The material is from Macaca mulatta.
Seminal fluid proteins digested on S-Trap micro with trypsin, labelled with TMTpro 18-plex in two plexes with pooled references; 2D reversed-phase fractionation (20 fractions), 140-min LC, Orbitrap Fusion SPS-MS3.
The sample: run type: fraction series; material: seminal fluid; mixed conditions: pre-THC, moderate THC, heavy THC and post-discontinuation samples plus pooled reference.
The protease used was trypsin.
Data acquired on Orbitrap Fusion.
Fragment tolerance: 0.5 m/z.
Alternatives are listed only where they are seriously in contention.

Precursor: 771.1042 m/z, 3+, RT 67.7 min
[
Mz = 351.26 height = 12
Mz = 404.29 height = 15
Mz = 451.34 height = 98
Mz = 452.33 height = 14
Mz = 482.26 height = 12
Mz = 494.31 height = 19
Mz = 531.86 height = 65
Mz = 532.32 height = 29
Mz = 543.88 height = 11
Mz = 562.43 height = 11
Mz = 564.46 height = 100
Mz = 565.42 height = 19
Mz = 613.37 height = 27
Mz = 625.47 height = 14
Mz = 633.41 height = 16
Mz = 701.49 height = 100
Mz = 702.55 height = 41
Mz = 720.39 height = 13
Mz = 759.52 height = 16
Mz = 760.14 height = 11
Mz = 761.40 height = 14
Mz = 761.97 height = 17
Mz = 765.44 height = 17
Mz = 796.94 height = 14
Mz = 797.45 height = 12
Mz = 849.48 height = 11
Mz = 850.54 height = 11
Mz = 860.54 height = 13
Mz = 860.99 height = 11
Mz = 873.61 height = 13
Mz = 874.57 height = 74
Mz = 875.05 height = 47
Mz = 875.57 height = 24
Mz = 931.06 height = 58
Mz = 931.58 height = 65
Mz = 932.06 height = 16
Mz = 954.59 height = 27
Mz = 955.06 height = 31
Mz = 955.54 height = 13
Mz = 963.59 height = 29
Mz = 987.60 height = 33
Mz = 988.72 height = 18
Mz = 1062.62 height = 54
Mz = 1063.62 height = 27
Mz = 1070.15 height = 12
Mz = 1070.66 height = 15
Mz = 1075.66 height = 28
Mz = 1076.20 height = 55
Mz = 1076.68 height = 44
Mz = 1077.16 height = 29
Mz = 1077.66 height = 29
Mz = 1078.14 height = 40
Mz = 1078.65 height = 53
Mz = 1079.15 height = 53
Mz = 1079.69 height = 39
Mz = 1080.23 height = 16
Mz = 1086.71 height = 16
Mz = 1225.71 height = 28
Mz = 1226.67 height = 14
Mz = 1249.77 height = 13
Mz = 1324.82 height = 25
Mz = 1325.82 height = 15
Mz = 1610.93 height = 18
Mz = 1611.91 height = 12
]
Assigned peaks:
451.34 y1
564.46 y2
701.49 y3
351.26 y3++
873.61 y5
987.60 y6
494.31 y6++
1086.71 y7
543.88 y7++
1249.77 y8
625.47 y8++
954.59 y15++
404.29 b1
562.43 b3
633.41 b4
849.48 b6
963.59 b7
1062.62 b8
531.86 b8++
1225.71 b9
613.37 b9++
1324.82 b10
1610.93 b13
874.57 b14++
931.06 b15++
761.40 b12-H2O++
765.44 prec-H2O+++
452.33 y1 13C
565.42 y2 13C
702.55 y3 13C
988.72 y6 13C
1063.62 b8 13C
1226.67 b9 13C
1325.82 b10 13C
1611.91 b13 13C
Putative IDs:
1) [TMTpro]-VGTASENVYVNTAHLK[TMTpro] - 99%
PTMs: a TMTpro tag on the N-terminus and a TMTpro tag on K16 | Formula: C90[13C]14H169N23[15N]4O31 | Calculated monoisotopic mass: 2310.2829 Da | Precursor mass error: +3.4 ppm | Explained intensity: 58% | Bonds covered: 12 of 15 | Order taken from the database: G2-T3, S5-E6, T12-A13